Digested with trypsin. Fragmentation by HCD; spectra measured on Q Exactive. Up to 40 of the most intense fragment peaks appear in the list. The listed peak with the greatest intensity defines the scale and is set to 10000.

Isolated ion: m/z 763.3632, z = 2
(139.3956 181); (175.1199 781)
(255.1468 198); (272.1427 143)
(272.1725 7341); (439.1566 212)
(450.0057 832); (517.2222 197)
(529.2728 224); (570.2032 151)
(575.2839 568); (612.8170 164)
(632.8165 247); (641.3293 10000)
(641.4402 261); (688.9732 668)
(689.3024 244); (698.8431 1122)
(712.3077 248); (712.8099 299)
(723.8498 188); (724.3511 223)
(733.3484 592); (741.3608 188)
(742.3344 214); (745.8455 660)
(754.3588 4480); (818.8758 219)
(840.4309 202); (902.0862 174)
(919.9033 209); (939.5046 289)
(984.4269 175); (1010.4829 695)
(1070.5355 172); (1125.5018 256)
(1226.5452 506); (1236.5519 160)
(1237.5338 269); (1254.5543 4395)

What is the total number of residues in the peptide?
A total of 13 residues.

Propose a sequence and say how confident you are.
EDGHMVTARQEPR - high, 99%

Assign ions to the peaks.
{"y1": 175.12, "y2": 272.17, "y4": 529.27, "y10^2": 612.82, "y11^2": 641.33, "y12^2": 698.84, "b4": 439.16, "b5": 570.20, "b10": 1125.50, "b11": 1254.55, "y2-NH3": 255.15, "y7-NH3": 840.43, "y8-NH3": 939.50, "y9-NH3": 1070.54, "y11-NH3^2": 632.82, "b11-H2O": 1236.55, "b11-NH3": 1237.53, "prec-H2O^2": 754.36}

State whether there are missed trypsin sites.
1 missed, following R9.

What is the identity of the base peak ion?
m/z 641.3293 is identified as y11^2, representing the last 11 residues (GHMVTARQEPR), charge 2+.

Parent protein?
Mitochondrial amidoxime reducing component 2 (Mtarc2, Q922Q1), residues 98 to 110.